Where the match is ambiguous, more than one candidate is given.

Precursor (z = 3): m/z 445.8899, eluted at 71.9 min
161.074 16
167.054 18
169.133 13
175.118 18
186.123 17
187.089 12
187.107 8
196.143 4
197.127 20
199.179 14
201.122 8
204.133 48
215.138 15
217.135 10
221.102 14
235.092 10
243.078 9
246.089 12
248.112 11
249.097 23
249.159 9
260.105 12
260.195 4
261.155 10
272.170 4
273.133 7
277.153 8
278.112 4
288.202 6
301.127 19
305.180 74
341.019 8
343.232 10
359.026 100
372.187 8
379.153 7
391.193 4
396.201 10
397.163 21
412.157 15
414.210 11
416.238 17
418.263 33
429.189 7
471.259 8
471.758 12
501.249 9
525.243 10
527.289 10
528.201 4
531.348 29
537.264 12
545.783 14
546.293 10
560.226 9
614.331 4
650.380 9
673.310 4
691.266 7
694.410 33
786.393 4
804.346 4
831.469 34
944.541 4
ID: GGMMQHYLLTGK [99%]
Mods: none
Calculated monoisotopic mass: 1334.6475 Da
Share of listed intensity explained: 43%
Cleavages seen: 7 of 11
Neutral mass: 1334.648 Da
Peptide ends: one end was not made by the enzyme
Assignments: 186.123 -> y2-H2O, 187.107 -> y2-NH3, 201.122 -> y4-NH3^2, 204.133 -> y2, 246.089 -> b3, 305.180 -> y3, 397.163 -> int MQH, 414.210 -> int HYL, 416.238 -> y7^2, 418.263 -> y4, 429.189 -> int QHY, 471.259 -> y8-H2O^2, 471.758 -> y8-NH3^2, 528.201 -> int MMQH, 531.348 -> y5, 545.783 -> y9^2, 560.226 -> int MQHY, 694.410 -> y6, 831.469 -> y7

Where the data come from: Proteins were proteolysed with trypsin. Instrument = Q Exactive.